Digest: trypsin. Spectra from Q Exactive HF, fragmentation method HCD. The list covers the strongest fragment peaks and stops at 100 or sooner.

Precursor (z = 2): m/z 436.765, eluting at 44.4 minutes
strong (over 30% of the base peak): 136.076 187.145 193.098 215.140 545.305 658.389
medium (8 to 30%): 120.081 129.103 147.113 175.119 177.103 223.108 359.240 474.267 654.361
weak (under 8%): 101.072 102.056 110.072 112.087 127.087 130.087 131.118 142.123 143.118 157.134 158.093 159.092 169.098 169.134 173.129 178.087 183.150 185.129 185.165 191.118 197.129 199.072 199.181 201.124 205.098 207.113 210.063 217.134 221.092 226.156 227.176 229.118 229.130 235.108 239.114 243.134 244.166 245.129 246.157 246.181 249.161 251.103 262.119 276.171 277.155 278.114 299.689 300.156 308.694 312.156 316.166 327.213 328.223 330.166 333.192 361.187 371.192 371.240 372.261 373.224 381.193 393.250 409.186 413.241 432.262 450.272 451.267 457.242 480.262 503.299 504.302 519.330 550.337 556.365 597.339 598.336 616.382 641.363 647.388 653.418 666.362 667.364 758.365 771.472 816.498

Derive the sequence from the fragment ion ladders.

The precursor at m/z 436.765 with charge 2+ has a neutral mass of 871.515 Da.

y ions: C-terminus first, starting mass water plus a proton (19.018):
y1 175.119: +156.101 = R
y2 246.157: +71.038 = A
y3 359.240: +113.083 = L/I
y4 474.267: +115.027 = D
y5 545.305: +71.038 = A
y6 658.389: +113.084 = L/I
y7 771.472: +113.083 = L/I
Delta (MH+ - last y): 101.05 = T

From the N-terminus, the b series, with one proton (1.007) as its origin:
b2 215.140: +214.133 = maybe L/I + T; order not shown
b3 328.223: +113.083 = L/I

The match is TLLADLAR (calculated mass 871.513 Da). Note that the steps do not separate L from I.

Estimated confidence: 99%
Peaks accounted for:
y1+	175.12
y2+	246.16
y3+	359.24
y4+	474.27
y5+	545.31
y6+	658.39
y7+	771.47
b2+	215.14
b3+	328.22
y1-NH3+	158.09
y2-NH3+	229.13
y4-NH3+	457.24
y6-NH3+	641.36
b2-H2O+	197.13
a2+	187.15
int(LA-CO)	157.13
int(LA)	185.13
int(LL-CO)	199.18
int(DL-CO)	201.12
int(LL)	227.18
int(DL)	229.12
int(LAD)	300.16
int(ADLA)	371.19
int(LLAD)	413.24
immonium R-NH3	112.09
Probably co-isolated: GYGFGFVK, charge 2, m/z 437.73; its peaks: y1+ 147.11, b2+ 221.09, y2+ 246.18, b3+ 278.11, y3+ 393.25, y4+ 450.27, y5+ 597.34, y6+ 654.36